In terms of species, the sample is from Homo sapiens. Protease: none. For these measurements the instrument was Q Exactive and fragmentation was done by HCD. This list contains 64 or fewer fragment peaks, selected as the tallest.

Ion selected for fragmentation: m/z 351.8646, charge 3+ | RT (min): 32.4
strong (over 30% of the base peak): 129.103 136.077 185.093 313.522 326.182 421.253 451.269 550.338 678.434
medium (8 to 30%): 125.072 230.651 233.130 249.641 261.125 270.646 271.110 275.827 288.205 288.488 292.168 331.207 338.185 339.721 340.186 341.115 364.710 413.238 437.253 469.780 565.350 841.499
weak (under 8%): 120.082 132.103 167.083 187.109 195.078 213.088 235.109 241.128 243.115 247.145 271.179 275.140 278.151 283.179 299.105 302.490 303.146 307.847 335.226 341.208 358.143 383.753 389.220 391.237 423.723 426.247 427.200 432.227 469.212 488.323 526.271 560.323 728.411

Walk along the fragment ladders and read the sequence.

The precursor at m/z 351.8646, charge 3+, has a neutral mass of 1052.572 Da.

y ions read from the C-terminal end; the starting point is water plus a proton (19.018):
y1 132.103: +113.085 = L/I
y2 288.205: +156.102 = R
y3 451.269: +163.064 = Y
y4 550.338: +99.069 = V
y5 678.434: +128.096 = K
y6 841.499: +163.065 = Y
Difference between MH+ and the last y ion: 212.08 = a mass that would fit D + P

So far the sequence reads {212.08}YKVYRL, with masses in place of the unread parts. Mass does not tell L from I, so L stands for either.

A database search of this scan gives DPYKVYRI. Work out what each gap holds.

212.08: DP, 212.080 by calculation
The whole peptide comes to 1052.565 Da, against 1052.572 measured.

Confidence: 99%
Peak identities: 132.103 = y1, 136.077 = imm(Y), 185.093 = a2, 195.078 = b2-H2O, 213.088 = b2, 233.130 = PY-CO internal, 261.125 = PY internal, 271.179 = y2-NH3, 288.205 = y2, 292.168 = YK internal, 313.522 = y7^3+, 331.207 = y5-NH3^2+, 339.721 = y5^2+, 358.143 = b3-H2O, 389.220 = PYK internal, 391.237 = YKV internal, 421.253 = y6^2+, 451.269 = y3, 469.780 = y7^2+, 550.338 = y4, 678.434 = y5, 841.499 = y6